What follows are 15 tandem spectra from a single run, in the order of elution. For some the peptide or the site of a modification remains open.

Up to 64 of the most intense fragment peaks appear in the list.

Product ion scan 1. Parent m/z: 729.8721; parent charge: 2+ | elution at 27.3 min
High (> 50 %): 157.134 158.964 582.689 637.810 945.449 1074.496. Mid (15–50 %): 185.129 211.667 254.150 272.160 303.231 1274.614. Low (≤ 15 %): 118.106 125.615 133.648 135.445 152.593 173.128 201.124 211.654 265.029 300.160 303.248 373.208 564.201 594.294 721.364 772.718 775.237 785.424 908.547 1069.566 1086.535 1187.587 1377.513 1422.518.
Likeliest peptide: ALSIEC[+57.0215]QQRPEK
Confidence: very strong, 99%
Chemical formula: C60H103N19O21S
Neutral mass: 1457.730 Da
Matched peaks:
mz,ion
157.13,a2
173.13,internal LS-CO
185.13,b2
201.12,internal LS
254.15,b3-H2O
272.16,b3
373.21,y3
594.29,y9²⁺
637.81,y10²⁺
721.36,precursor-NH3²⁺
785.42,y6
945.45,y7
1074.50,y8
1086.54,b9
1187.59,y9
1274.61,y10

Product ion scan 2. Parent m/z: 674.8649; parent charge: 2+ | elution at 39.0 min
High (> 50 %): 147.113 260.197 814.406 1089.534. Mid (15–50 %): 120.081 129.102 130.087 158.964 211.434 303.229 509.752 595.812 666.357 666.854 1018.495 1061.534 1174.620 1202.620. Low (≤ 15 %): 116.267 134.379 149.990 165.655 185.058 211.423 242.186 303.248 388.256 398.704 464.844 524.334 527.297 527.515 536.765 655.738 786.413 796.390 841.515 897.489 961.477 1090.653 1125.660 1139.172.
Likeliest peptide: RQELASEFGALK
Confidence: very strong, 99%
Chemical formula: C59H97N17O19
Neutral mass: 1347.715 Da
Matched peaks:
mz,ion
120.08,imm. F
129.10,y1-H2O
130.09,y1-NH3
147.11,y1
242.19,y2-H2O
260.20,y2
388.26,y4
398.70,b7-H2O²⁺
509.75,b9²⁺
527.30,b4
666.36,precursor-NH3²⁺
666.85,precursor-NH3²⁺ M+1
786.41,a7
796.39,b7-H2O
814.41,b7
961.48,b8
1018.50,b9
1061.53,a10
1089.53,b10
1174.62,y11-H2O
1202.62,b11

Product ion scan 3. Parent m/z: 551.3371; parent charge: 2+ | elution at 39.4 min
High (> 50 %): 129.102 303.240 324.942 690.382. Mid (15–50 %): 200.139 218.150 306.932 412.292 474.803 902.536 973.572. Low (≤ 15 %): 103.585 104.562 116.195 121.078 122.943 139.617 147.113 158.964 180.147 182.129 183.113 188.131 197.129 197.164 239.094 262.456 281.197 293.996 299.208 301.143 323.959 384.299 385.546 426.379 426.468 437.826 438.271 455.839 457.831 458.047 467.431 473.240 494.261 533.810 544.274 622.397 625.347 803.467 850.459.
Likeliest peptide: KAVLPVFEAK
Confidence: very strong, 99%
Chemical formula: C53H88N12O13
Neutral mass: 1100.660 Da
Matched peaks:
mz,ion
129.10,y1-H2O
147.11,y1
182.13,b2-H2O
183.11,b2-NH3
200.14,b2
218.15,y2
281.20,b3-H2O
299.21,b3
384.30,a4
412.29,b4
473.24,internal PVFE
494.26,y4
544.27,internal PVFEA
690.38,y6
803.47,y7
902.54,y8
973.57,y9

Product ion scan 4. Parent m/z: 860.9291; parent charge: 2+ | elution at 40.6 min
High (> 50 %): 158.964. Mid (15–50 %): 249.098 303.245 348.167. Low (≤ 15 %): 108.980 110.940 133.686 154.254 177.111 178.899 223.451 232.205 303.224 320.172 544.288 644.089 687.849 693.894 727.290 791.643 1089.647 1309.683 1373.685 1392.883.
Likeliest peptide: [-17.0265]-QHVPVFVSEQM[+15.9949]VGHK
Confidence: weak, 60%
Neutral mass: 1719.844 Da
Matched peaks:
mz,ion
249.10,b2
320.17,a3
348.17,b3
544.29,b5
1309.68,y12-CH4SO
1373.69,y12

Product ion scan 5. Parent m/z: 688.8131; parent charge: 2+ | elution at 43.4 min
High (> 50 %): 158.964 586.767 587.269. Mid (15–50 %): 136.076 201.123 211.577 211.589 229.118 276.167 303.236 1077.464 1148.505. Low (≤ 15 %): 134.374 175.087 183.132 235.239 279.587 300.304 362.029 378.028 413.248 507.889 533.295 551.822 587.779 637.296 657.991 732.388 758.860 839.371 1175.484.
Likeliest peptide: VEADDDLLDDTR
Confidence: strong, 90%
Chemical formula: C55H89N15O26
Neutral mass: 1375.612 Da
Matched peaks:
mz,ion
201.12,a2
229.12,b2
276.17,y2
732.39,y6
1077.46,y9
1148.51,y10

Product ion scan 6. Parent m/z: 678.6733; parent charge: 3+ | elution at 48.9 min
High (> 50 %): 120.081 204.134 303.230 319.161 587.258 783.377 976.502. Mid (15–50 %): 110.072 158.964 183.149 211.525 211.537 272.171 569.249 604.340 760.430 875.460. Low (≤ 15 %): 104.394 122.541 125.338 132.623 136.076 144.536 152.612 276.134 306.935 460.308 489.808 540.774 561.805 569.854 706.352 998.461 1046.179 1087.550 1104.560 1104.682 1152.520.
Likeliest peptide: HSQSFPVFQTDGVLNTTR
Confidence: strong, 90%
Chemical formula: C89H136N26O29
Neutral mass: 2032.998 Da
Matched peaks:
mz,ion
110.07,imm. H
120.08,imm. F
276.13,internal FQ
569.25,b5-H2O
587.26,b5
604.34,y5
760.43,y7
783.38,b7
875.46,y8
976.50,y9
1104.56,y10

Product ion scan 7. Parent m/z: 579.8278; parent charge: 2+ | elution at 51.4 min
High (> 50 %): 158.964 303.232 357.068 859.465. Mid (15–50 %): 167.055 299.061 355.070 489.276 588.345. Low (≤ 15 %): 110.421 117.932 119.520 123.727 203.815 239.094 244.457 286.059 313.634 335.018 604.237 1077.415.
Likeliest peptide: LSVGDVVSGGLR
Confidence: strong, 90%
Chemical formula: C49H87N15O17
Neutral mass: 1157.641 Da
Matched peaks:
mz,ion
489.28,y5
588.35,y6
859.47,y9

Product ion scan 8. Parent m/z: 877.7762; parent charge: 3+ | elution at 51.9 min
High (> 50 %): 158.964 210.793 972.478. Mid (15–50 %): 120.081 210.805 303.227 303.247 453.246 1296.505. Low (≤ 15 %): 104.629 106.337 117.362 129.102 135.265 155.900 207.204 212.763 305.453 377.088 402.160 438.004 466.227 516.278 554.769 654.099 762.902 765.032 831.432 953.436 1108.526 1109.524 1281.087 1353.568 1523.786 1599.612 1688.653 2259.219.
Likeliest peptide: KLVETNM[+15.9949]EFPGLANVPSHLEFDK
Confidence: weak, 60%
Neutral mass: 2630.307 Da
Matched peaks:
mz,ion
120.08,imm. F
129.10,y1-H2O
453.25,internal PGLAN
554.77,b9²⁺
972.48,y8
1108.53,b9
1109.52,b9 M+1
1523.79,y14

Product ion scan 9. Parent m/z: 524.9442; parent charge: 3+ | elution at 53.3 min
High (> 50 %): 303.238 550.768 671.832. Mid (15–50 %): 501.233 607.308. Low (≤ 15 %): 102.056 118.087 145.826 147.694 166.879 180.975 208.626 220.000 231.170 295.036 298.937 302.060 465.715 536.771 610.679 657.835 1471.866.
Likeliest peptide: RRGDNAEMAVIELV
Confidence: strong, 90%
Chemical formula: C65H113N21O22S
Neutral mass: 1571.811 Da
Matched peaks:
mz,ion
102.06,imm. E
118.09,y1
231.17,y2
465.72,b8²⁺
501.23,b9²⁺
550.77,b10²⁺
607.31,b11²⁺
671.83,b12²⁺

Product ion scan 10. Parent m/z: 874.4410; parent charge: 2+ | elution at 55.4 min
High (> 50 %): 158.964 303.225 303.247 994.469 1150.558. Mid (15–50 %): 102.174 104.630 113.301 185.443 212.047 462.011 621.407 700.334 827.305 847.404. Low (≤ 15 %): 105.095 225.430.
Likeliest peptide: AIAENVGVFFPNQEGR
Confidence: strong, 90%
Chemical formula: C78H118N22O24
Neutral mass: 1746.867 Da
Matched peaks:
mz,ion
700.33,y6
847.40,y7
994.47,y8
1150.56,y10

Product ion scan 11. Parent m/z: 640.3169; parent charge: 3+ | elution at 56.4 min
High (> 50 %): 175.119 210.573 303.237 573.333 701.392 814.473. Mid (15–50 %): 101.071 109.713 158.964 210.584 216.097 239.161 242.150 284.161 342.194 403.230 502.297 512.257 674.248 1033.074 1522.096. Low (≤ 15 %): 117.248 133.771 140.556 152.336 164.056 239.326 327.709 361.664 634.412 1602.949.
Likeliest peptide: TSLSQDEESQLQAVLDR
Confidence: strong, 90%
Chemical formula: C78H131N23O33
Neutral mass: 1917.929 Da
Matched peaks:
mz,ion
101.07,imm. Q
175.12,y1
216.10,internal SQ
242.15,internal QL
284.16,b3-H2O
342.19,y6-H2O²⁺
403.23,y3
502.30,y4
573.33,y5
701.39,y6
814.47,y7

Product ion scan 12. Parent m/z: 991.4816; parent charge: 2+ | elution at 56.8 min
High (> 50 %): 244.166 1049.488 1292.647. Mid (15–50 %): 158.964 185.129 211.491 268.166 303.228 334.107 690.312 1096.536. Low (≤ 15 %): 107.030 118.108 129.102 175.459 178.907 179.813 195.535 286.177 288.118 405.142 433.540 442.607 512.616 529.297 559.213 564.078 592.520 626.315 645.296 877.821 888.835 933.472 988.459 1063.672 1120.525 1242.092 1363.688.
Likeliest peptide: ALTADM[+15.9949]APVYEQFGLDPK
Confidence: strong, 90%
Chemical formula: C89H136N20O29S
Neutral mass: 1980.949 Da
Matched peaks:
mz,ion
129.10,y1-H2O
185.13,b2
244.17,y2
268.17,b3-H2O
286.18,b3
288.12,internal TAD
334.11,internal ADM[+15.9949]
405.14,internal ADM[+15.9949]A
529.30,y5
626.32,b7-CH4SO
690.31,b7
933.47,y8
1049.49,b10
1096.54,y9
1292.65,y11
1363.69,y12

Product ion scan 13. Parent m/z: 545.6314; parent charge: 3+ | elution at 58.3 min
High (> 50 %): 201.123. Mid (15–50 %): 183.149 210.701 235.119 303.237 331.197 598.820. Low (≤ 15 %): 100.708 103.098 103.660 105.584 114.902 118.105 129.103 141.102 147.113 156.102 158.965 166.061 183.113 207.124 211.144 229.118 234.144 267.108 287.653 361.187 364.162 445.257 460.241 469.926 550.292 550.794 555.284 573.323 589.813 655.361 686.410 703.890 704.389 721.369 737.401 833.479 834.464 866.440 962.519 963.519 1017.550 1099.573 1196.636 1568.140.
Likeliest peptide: DIPLPHEFILEPSK
Confidence: very strong, 99%
Chemical formula: C77H119N17O22
Neutral mass: 1633.872 Da
Matched peaks:
mz,ion
129.10,y1-H2O
147.11,y1
183.15,internal IP-CO
201.12,a2
207.12,internal PH-CO
211.14,internal IP
229.12,b2
234.14,y2
235.12,internal PH
267.11,internal HE
331.20,y3
364.16,internal PHE
445.26,internal PLPH
460.24,y4
550.29,y9²⁺
550.79,y9²⁺ M+1
573.32,y5
589.81,y10-H2O²⁺
598.82,y10²⁺
655.36,y11²⁺
686.41,y6
703.89,y12²⁺
704.39,y12²⁺ M+1
721.37,internal PLPHEF
737.40,internal PHEFIL
833.48,y7
962.52,y8
1099.57,y9
1196.64,y10

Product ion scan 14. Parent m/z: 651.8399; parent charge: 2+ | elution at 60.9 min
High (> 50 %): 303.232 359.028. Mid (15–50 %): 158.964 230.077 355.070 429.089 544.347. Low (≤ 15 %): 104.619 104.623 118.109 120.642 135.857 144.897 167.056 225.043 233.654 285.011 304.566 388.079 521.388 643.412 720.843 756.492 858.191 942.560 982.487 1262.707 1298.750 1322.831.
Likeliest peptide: DNMDALVGQVLK
Confidence: strong, 90%
Chemical formula: C55H95N15O19S
Neutral mass: 1301.665 Da
Matched peaks:
mz,ion
230.08,b2
544.35,y5
643.41,y6
756.49,y7
942.56,y9

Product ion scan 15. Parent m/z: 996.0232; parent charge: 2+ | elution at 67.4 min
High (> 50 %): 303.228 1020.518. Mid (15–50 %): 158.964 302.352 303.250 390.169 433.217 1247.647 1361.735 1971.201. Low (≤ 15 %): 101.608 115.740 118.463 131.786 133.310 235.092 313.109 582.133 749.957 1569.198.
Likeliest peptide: M[+15.9949]EIQLINIGFGNIVSGNR
Confidence: weak, 60%
Neutral mass: 1990.032 Da
Matched peaks:
mz,ion
390.17,b3
433.22,y4
1020.52,y10
1247.65,y12

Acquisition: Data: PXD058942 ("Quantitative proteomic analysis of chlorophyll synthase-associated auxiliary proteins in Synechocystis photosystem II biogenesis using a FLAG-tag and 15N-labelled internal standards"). Source organism: Synechocystis sp. PCC 6803. Thylakoid membranes solubilized with dodecyl-maltoside and glycol-diosgenin; anti-FLAG immunoaffinity purification of FLAG-ChlG; eluate spiked with 15N-labelled concatenated peptide standard; Lys-C/trypsin digestion; LC-MS/MS on Q Exactive HF. The digest was prepared with trypsin. Instrument for these spectra: Q Exactive HF.